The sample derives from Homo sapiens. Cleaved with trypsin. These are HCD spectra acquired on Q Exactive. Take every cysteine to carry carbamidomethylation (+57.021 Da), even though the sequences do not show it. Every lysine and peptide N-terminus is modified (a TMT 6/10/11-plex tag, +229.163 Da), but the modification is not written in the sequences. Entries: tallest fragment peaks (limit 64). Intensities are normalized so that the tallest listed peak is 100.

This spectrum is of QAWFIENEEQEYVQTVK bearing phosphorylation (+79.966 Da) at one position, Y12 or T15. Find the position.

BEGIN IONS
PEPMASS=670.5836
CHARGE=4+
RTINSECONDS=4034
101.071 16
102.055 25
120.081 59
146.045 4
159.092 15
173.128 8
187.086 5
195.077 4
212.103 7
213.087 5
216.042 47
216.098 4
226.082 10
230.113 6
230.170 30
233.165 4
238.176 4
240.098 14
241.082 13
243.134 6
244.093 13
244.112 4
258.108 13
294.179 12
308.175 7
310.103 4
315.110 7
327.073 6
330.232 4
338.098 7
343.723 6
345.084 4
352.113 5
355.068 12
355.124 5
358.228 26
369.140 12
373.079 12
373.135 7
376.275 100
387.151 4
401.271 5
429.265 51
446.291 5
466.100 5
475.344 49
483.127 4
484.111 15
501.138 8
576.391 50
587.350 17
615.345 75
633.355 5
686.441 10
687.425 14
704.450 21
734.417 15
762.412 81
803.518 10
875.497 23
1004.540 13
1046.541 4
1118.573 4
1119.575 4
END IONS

Modification at Y12 explains y3+ at 576.391, y4+ at 704.450 and y5+ at 803.518; modification at T15 does not. The answer is Y12, corresponding to QAWFIENEEQEY[Phospho]VQTVK.

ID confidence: secure, 99%
Matched peaks: y1+ 376.275, y2+ 475.344, y2++ 238.176, y3+ 576.391, y4+ 704.450, y5+ 803.518, y6+ 1046.541, b1+ 358.228, b2+ 429.265, b3+ 615.345, b4+ 762.412, b5+ 875.497, b6+ 1004.540, b7+ 1118.573, y4-H2O+ 686.441, y4-NH3+ 687.425, y4-H2O++ 343.723, a1+ 330.232, a2+ 401.271, a3+ 587.350, a4+ 734.417, int(QT-H2O) 212.103, int(EN-CO) 216.098, int(EN-H2O) 226.082, int(QT) 230.113, int(EQ-H2O) 240.098, int(IE) 243.134, int(EN) 244.093, int(EQ) 258.108, int(EY[Phospho]-CO) 345.084, int(EY[Phospho]-H2O) 355.068, int(ENE-H2O) 355.124, int(EEQ-H2O) 369.140, int(EY[Phospho]) 373.079, int(ENE) 373.135, int(EEQ) 387.151, int(QEY[Phospho]-H2O) 483.127, int(QEY[Phospho]) 501.138, Imm-Q 101.071, Imm-E 102.055, Imm-F 120.081, Imm-W 159.092, Imm-Y(ph) 216.042, tag ion 230.170, b7+ isotope 1119.575